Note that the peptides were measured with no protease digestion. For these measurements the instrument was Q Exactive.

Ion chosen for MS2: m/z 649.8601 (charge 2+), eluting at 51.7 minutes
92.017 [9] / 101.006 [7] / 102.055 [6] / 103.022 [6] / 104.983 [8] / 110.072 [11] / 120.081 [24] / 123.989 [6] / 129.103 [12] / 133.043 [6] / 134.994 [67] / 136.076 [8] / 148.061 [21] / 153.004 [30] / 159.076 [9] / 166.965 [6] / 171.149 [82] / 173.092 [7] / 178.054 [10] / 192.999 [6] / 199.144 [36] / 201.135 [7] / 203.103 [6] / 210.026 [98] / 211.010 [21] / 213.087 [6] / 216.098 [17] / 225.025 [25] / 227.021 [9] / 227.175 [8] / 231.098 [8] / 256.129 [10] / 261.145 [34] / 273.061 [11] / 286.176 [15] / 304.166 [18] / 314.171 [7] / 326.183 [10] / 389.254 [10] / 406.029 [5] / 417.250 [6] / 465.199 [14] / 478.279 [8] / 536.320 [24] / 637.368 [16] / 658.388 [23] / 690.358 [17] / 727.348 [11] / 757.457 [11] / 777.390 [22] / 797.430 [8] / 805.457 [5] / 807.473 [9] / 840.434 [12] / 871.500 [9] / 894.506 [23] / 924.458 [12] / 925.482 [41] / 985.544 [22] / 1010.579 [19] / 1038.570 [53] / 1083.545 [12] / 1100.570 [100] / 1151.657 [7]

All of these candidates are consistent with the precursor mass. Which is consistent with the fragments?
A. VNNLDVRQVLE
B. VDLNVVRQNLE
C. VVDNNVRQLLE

Select C (VVDNNVRQLLE).

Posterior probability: 0.99
Assignments:
  148.06 y(1)
  261.15 y(2)
  658.39 y(5)
  757.46 y(6)
  871.50 y(7)
  985.54 y(8)
  1100.57 y(9)
  199.14 b(2)
  314.17 b(3)
  797.43 b(7)
  925.48 b(8)
  1038.57 b(9)
  1151.66 b(10)
  1083.55 y(9)-NH3
  171.15 a(2)
  286.18 a(3)
  1010.58 a(9)
  227.18 LL internal
  102.06 E immonium